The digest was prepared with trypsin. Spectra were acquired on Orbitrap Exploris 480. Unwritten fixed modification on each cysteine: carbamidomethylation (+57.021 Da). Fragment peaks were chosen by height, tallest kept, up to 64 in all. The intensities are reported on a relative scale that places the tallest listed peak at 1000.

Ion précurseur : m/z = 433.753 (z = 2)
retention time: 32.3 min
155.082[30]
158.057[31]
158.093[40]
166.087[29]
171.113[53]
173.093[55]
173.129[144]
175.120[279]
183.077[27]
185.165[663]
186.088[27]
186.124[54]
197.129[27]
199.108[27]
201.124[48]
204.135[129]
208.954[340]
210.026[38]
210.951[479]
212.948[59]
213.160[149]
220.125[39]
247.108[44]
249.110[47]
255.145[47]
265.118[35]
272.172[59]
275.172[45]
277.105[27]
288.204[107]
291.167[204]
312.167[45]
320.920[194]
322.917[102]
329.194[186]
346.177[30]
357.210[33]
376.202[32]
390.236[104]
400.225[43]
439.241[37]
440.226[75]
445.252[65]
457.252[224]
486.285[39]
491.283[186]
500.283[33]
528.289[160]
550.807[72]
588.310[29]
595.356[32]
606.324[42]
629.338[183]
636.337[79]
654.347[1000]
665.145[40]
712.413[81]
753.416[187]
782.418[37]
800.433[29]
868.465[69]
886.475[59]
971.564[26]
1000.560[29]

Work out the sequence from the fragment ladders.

A neutral mass of 865.491 Da follows from the precursor at m/z 433.753 with charge 2+.

y series | from C-terminus | start H2O + H+ (19.018):
y2 204.135: +185.117 = a gap that fits G + K (order open)
y3 291.167: +87.032 = S
y4 390.236: +99.069 = V
y5 491.283: +101.047 = T
y6 654.347: +163.064 = Y
y7 753.416: +99.069 = V
What remains between the final y ion and the whole peptide (MH+)? 113.08 = L/I

These steps get as far as LVYTVS[185.117], leaving the gaps open. L = Leu or Ile.

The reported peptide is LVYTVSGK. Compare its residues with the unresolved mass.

GK accounts for the 185.117 gap (calc. 185.116).
The whole peptide comes to 865.491 Da, against 865.491 measured.

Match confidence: high
Peak annotations: y2 = 204.135, y3 = 291.167, y4 = 390.236, y5 = 491.283, y6 = 654.347, y7 = 753.416, b2 = 213.160, y2-H2O = 186.124, y6-H2O = 636.337, a2 = 185.165
Probable second peptide in the scan: AELRNKSSIVTAQGPR (4+, m/z 432.49): y1 = 175.120, y2 = 272.172, y3 = 329.194, y4 = 457.252, y5 = 528.289, y6 = 629.338, b6 = 712.413, b8 = 886.475